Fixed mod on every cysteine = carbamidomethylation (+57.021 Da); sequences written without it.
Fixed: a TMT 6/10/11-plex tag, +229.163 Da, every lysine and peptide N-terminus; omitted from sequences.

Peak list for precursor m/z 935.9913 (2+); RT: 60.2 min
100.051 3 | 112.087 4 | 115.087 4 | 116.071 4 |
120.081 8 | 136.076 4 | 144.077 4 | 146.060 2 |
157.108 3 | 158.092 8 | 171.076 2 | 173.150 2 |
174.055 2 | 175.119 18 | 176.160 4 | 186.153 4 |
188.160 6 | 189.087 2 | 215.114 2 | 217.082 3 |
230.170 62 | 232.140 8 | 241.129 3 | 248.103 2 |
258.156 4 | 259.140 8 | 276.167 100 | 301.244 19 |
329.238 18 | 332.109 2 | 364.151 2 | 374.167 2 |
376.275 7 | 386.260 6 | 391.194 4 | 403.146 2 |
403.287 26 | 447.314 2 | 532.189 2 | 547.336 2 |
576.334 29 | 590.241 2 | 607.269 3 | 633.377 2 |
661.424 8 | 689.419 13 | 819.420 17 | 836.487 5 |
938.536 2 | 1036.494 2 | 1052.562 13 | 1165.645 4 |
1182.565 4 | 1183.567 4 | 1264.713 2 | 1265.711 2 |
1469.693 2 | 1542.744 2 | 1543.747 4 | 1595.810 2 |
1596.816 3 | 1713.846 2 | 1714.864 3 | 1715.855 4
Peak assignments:
175.119: y1 +R
276.167: y2 +T
391.194: y3 +D
607.269: y5 +SE
819.420: y7 +LV
1182.565: y10 +FTD
1542.744: y13 +GW[+3.9949]I
329.238: b1 +V
386.260: b2 +G
576.334: b3 +W[+3.9949]
689.419: b4 +I
836.487: b5 +F
1052.562: b7 +TD
1165.645: b8 +L
1264.713: b9 +V
1595.810: b12 +SED
157.108: y1-H2O
158.092: y1-NH3
258.156: y2-H2O
259.140: y2-NH3
374.167: y3-NH3
590.241: y5-NH3
301.244: a1
661.424: a4
189.087: TD-CO internal
217.082: TD internal
248.103: GW[+3.9949] internal
332.109: SED internal
364.151: FTD internal
112.087: immonium R-NH3
120.081: immonium F
230.170: whole tag
1183.567: y10 iso1
1265.711: b9 iso1
1543.747: y13 iso1
1596.816: b12 iso1
Proposed peptide: VGW[+3.9949]IFTDLVSEDTR (strong)
Error: +0.3 ppm | Explained intensity: 78% | Organism: Mus musculus

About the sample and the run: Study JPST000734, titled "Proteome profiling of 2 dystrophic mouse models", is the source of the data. Species: Mus musculus. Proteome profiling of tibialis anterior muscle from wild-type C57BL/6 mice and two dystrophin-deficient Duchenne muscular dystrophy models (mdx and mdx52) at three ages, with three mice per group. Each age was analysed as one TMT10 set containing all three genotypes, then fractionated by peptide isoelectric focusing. Sample conditions: strain: C57BL/6 background; material: tibialis anterior muscle; health: mixed: healthy and Duchenne muscular dystrophy models; time: 16 weeks of age; multiplexed genotypes: wild type, mdx, mdx52 (3 mice each); fraction: IEF fraction 17. The protein sample was treated with trypsin for digestion. Mass spectrometer Q Exactive, fragmentation HCD.